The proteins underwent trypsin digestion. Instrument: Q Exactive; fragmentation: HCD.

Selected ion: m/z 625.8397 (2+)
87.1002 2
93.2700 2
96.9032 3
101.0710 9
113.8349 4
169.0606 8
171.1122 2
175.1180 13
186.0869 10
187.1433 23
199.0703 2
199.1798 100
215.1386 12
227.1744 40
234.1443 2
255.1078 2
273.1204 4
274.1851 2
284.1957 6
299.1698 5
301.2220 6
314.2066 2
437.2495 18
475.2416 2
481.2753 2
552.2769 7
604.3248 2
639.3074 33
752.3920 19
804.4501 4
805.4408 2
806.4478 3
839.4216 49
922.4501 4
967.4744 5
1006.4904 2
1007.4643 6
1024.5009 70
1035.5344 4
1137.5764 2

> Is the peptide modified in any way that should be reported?
No modifications to list.

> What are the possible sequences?
1. LLGQSLSDYVR 99%

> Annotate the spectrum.
101.0710	Imm-Q
171.1122	internal LG
175.1180	y1
186.0869	internal GQ
199.1798	a2
227.1744	b2
255.1078	internal GQS-H2O
273.1204	internal GQS
274.1851	y2
284.1957	b3
299.1698	internal LGQ
437.2495	y3
475.2416	y8-H2O²⁺
481.2753	b5-H2O
552.2769	y4
639.3074	y5
752.3920	y6
839.4216	y7
967.4744	y8
1006.4904	y9-H2O
1024.5009	y9
1137.5764	y10